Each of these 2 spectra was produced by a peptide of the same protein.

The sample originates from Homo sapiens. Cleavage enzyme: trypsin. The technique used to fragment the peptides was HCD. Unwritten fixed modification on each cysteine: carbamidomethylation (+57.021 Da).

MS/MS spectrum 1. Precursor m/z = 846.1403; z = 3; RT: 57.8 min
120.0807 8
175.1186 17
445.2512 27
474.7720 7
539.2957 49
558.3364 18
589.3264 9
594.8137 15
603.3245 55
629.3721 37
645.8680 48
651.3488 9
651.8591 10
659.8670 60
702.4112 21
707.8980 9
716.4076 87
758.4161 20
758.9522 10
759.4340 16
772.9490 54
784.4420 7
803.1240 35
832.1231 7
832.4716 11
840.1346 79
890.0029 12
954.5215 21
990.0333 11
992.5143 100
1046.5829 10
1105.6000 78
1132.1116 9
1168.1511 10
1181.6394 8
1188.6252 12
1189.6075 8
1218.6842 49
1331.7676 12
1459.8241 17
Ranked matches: {"ERRVFLFEQIIIFSEALGGGVR": "99%"}
Ion assignments:
175.1186	y1
445.2512	y5
558.3364	y6
629.3721	y7
758.4161	y8
992.5143	y10
1105.6000	y11
1218.6842	y12
1331.7676	y13
1459.8241	y14
803.1240	y21+++
474.7720	b7++
539.2957	b8++
603.3245	b9++
659.8670	b10++
716.4076	b11++
772.9490	b12++
890.0029	b14++
954.5215	b15++
990.0333	b16++
1046.5829	b17++
1132.1116	b20++
1181.6394	b21++
784.4420	b6-NH3
1188.6252	b9-NH3
594.8137	b9-NH3++
651.3488	b10-NH3++
707.8980	b11-NH3++
840.1346	prec-H2O+++
120.0807	imm. F

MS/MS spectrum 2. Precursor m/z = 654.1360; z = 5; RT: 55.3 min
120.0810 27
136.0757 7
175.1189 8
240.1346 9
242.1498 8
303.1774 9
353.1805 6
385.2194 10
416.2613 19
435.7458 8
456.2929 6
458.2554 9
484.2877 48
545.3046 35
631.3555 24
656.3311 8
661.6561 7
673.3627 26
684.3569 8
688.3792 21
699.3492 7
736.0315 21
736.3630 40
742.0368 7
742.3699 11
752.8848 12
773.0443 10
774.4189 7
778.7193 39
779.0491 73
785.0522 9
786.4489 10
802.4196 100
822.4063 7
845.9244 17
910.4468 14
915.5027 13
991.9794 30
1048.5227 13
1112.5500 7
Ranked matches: {"DRIVFGNIQQIYEWHRDYFLQELQR": "99%"}
Ion assignments:
175.1189	y1
303.1774	y2
416.2613	y3
545.3046	y4
673.3627	y5
786.4489	y6
684.3569	y10++
752.8848	y11++
845.9244	y12++
910.4468	y13++
991.9794	y14++
661.6561	y14+++
1048.5227	y15++
699.3492	y15+++
1112.5500	y16++
742.0368	y16+++
385.2194	b3
484.2877	b4
631.3555	b5
688.3792	b6
802.4196	b7
915.5027	b8
458.2554	b8++
778.7193	b18+++
656.3311	y5-NH3
456.2929	a4
242.1498	int(IQ)
120.0810	imm. F
136.0757	imm. Y
742.3699	y16+++ M+1
779.0491	b18+++ M+1

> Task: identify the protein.
Rho guanine nucleotide exchange factor 25 (ARHGEF25, Q86VW2).

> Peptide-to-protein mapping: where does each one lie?
DRIVFGNIQQIYEWHRDYFLQELQR (203-227), ERRVFLFEQIIIFSEALGGGVR (378-399).

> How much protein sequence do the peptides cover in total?
In residues: 47 of 580, or 8%.